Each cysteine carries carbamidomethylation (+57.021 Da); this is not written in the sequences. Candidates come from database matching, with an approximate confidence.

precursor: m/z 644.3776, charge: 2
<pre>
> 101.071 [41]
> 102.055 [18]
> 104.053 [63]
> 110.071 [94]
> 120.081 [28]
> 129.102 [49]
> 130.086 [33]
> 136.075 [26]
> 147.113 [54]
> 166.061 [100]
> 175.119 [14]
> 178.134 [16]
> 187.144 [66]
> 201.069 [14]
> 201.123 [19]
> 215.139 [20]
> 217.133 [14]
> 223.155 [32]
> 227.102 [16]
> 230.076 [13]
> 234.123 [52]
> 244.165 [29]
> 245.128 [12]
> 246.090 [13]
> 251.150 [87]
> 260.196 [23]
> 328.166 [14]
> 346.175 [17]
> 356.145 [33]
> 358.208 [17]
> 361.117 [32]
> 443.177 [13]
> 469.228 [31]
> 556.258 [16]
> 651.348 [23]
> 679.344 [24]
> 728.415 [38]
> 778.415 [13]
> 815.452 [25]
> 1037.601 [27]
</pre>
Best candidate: IHPFTYGLVIK, 0.90
Chemical formula: C64H98N14O14
Calculated monoisotopic mass: 1286.7387 Da
Cleavages seen: 3 of 10
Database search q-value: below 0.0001
Protein: 60S acidic ribosomal protein P0 (C4PZS5)
Residues: 180-190
Protein's organism: Schistosoma mansoni
Neutral mass: 1286.741 Da
Order not shown by the fragments: I1-H2, P3-V9
Ions assigned:
110.071  imm. H
251.150  b2
147.113  y1
129.102  y1-H2O
130.086  y1-NH3
223.155  a2
120.081  imm. F
1037.601  y9
136.075  imm. Y
679.344  int PFTYGL
260.196  y2
346.175  int PFT
328.166  int PFT-H2O

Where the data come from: The sample is from Schistosoma mansoni. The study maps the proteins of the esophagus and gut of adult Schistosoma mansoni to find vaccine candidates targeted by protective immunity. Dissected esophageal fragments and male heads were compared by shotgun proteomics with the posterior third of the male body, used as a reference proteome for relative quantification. Sample details: material: male posterior third (back end); time: adult, 45 days after mouse infection; sex: male. Enzymatic digestion was performed using trypsin.